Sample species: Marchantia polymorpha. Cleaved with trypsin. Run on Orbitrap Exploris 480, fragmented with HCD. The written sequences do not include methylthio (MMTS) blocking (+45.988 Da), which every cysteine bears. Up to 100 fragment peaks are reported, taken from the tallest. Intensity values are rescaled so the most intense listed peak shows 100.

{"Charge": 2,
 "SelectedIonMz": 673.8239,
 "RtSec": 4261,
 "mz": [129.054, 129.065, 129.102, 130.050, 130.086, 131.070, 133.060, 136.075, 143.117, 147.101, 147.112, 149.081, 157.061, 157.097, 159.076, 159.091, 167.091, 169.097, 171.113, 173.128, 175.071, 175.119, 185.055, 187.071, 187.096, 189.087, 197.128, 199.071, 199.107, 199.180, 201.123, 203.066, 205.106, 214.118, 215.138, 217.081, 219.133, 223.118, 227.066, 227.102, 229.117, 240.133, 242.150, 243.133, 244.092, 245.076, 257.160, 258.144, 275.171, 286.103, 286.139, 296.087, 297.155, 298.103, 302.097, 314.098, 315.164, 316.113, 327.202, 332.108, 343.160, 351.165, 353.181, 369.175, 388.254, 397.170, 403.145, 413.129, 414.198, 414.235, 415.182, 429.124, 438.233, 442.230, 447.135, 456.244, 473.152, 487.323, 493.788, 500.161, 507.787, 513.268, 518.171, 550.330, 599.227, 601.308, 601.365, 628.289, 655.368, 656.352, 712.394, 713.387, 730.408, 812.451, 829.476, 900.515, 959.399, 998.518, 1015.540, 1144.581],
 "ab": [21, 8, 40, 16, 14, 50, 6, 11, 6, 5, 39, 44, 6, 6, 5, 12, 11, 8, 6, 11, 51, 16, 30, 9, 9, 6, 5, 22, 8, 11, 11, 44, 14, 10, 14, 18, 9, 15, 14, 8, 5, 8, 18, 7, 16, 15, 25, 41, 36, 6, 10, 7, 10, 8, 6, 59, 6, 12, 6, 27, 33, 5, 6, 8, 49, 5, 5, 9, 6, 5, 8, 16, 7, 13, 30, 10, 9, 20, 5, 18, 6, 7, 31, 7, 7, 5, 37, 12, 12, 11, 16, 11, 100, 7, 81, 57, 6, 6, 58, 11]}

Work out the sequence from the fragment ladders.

At charge 2+, a precursor m/z of 673.8239 gives a neutral mass of 1345.633 Da.

y ions, from the C-terminus, starting at water plus a proton (19.018):
y1 147.112: +128.094 = K
y2 275.171: +128.059 = Q
y3 388.254: +113.083 = L/I
y4 487.323: +99.069 = V
y5 601.365: +114.042 = N
y6 730.408: +129.043 = E
y7 829.476: +99.068 = V
y8 900.515: +71.039 = A
y9 1015.540: +115.025 = D
y10 1144.581: +129.041 = E
Intact peptide (MH+) less the final y ion: 202.06 = a gap (could be A + M, or D + S, in either order)

Series: b; read from: N-terminus; start: a proton (1.007):
b2 203.066: +202.059 = a gap (could be A + M, or D + S, in either order)
b3 332.108: +129.042 = E
b4 447.135: +115.027 = D
b5 518.171: +71.036 = A
b ion 959.399: +441.228 = an unresolved gap
Mass difference, last b ion to MH+ minus H2O: 369.23 = an unresolved gap

Partial sequence: [gap 202.059]EDAVENVLQK. Mass does not tell L from I, so L stands for either.

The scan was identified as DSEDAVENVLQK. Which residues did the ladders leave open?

202.059 Da is DS, whose residues add up to 202.059.
Total: 1345.636 Da calculated, 1345.633 Da from the precursor.

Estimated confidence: very high, 99%
Ions assigned: y1 (147.112); y2 (275.171); y3 (388.254); y4 (487.323); y5 (601.365); y6 (730.408); y7 (829.476); y8 (900.515); y9 (1015.540); y10 (1144.581); b2 (203.066); b3 (332.108); b4 (447.135); b5 (518.171); b9 (959.399); y1-H2O (129.102); y1-NH3 (130.086); y2-H2O (257.160); y2-NH3 (258.144); y6-H2O (712.394); y6-NH3 (713.387); y7-NH3 (812.451); y9-NH3 (998.518); b2-H2O (185.055); b3-H2O (314.098); b4-H2O (429.124); b5-H2O (500.161); b6-H2O (599.227); a2 (175.071); AV-CO internal (143.117); DA-CO internal (159.076); AV internal (171.113); DA internal (187.071); SE-CO internal (189.087); SE-H2O internal (199.071); VE-CO internal (201.123); NV internal (214.118); SE internal (217.081); ED-H2O internal (227.066); VE internal (229.117); LQ internal (242.150); EN internal (244.092); ED internal (245.076); DAV internal (286.139); EDA-H2O internal (298.103); EDA internal (316.113); NVL internal (327.202); VEN internal (343.160); SEDA internal (403.145); AVEN internal (414.198); EDAV internal (415.182); VENV internal (442.230); ENVL internal (456.244)